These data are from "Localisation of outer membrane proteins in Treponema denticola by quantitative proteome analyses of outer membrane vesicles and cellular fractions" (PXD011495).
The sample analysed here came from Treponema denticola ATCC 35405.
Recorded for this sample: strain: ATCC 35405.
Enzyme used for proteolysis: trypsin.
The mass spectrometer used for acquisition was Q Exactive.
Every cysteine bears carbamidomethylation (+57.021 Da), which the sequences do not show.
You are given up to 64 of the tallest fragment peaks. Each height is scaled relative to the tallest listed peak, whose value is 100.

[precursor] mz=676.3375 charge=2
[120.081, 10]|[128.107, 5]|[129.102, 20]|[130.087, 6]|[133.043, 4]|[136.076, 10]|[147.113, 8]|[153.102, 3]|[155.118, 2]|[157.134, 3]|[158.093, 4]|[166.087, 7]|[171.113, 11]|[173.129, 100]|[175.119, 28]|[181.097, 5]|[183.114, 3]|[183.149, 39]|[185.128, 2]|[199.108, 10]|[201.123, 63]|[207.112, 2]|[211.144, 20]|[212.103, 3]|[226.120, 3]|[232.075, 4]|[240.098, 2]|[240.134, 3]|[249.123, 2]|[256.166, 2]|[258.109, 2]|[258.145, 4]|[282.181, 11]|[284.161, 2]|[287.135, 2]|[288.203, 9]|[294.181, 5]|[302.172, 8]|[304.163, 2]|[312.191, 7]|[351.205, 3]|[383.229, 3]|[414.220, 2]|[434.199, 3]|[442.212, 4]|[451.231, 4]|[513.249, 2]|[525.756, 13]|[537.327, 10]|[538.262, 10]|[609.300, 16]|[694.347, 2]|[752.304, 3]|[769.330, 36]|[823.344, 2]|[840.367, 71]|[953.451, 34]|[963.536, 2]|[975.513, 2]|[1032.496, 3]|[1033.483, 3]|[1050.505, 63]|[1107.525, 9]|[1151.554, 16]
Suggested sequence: TVTPLACASFER (prob. 99%)
Intensity explained: 84%; Bond coverage: 10 of 11; Source protein: Flavin-dependent thymidylate synthase (thyX, Q73QY2); Location: 210-221; Species: Treponema denticola; Neutral mass: 1350.660 Da; Order not shown by the fragments: T1-V2
What each peak is: 120.081 (Imm-F) | 133.043 (Imm-C(cam)) | 157.134 (internal-LA-CO) | 158.093 (y1-NH3) | 171.113 (internal-TP-CO) | 173.129 (a2) | 175.119 (y1) | 181.097 (internal-TP-H2O) | 183.114 (b2-H2O) | 183.149 (internal-PL-CO) | 185.128 (internal-LA) | 199.108 (internal-TP) | 201.123 (b2) | 211.144 (internal-PL) | 232.075 (internal-AC) | 282.181 (internal-PLA) | 284.161 (b3-H2O) | 287.135 (y2-NH3) | 294.181 (internal-TPL-H2O) | 302.172 (b3) | 304.163 (y2) | 312.191 (internal-TPL) | 383.229 (internal-TPLA) | 434.199 (y3-NH3) | 442.212 (internal-PLAC) | 451.231 (y3) | 513.249 (internal-PLACA) | 525.756 (y9^2+) | 538.262 (y4) | 609.300 (y5) | 752.304 (y6-NH3) | 769.330 (y6) | 823.344 (y7-NH3) | 840.367 (y7) | 953.451 (y8) | 1032.496 (y9-H2O) | 1033.483 (y9-NH3) | 1050.505 (y9) | 1151.554 (y10)